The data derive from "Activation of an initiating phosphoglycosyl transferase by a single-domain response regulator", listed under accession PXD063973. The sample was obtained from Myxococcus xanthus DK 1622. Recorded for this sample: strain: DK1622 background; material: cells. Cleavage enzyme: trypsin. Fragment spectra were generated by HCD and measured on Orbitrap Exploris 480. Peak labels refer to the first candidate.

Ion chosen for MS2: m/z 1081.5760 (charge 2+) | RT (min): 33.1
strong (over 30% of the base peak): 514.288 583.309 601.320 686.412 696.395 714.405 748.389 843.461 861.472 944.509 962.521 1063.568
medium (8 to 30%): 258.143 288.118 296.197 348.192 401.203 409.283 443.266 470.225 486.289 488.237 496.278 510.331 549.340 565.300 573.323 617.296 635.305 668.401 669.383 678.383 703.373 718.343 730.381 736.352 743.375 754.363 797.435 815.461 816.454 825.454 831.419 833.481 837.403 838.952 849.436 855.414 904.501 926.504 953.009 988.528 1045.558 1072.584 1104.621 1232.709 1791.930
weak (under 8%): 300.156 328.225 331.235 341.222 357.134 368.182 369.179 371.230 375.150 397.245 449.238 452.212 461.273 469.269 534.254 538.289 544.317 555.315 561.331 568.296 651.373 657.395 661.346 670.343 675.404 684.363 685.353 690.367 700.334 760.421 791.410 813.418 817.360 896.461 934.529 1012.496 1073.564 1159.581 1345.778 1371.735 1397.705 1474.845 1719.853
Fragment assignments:
- 331.235: y3 +LAK
- 561.331: y5 +TE
- 690.367: y6 +E
- 791.410: y7 +T
- 904.501: y8 +L
- 1104.621: y10 +TV
- 1232.709: y11 +K
- 1345.778: y12 +I
- 1474.845: y13 +E
- 838.952: y15^2+ +SD
- 1791.930: y16 +D
- 896.461: y16^2+
- 953.009: y17^2+ +I
- 988.528: y18^2+ +A
- 258.143: b3 +SVA
- 371.230: b4 +I
- 817.360: b8
- 1159.581: b11 +IKT
- 1371.735: b13 +VL
- 944.509: y17-NH3^2+
- 1072.584: parent-H2O^2+
Likeliest peptide: SVAIDSDEIKTVLTETELAK
Conf.: 0.90
Next best: -
Theoretical neutral mass: 2161.1366 Da
Mass error: +0.4 ppm
Intensity explained: 15%
Bonds covered: 14 of 19
Source protein: Peptide chain release factor 3 (prfC, Q1CZP6)
Location: 207-226
Measured neutral mass: 2161.137 Da
Stretches of unproven order: S1-V2, S6-D7, T16-E17, L18-K20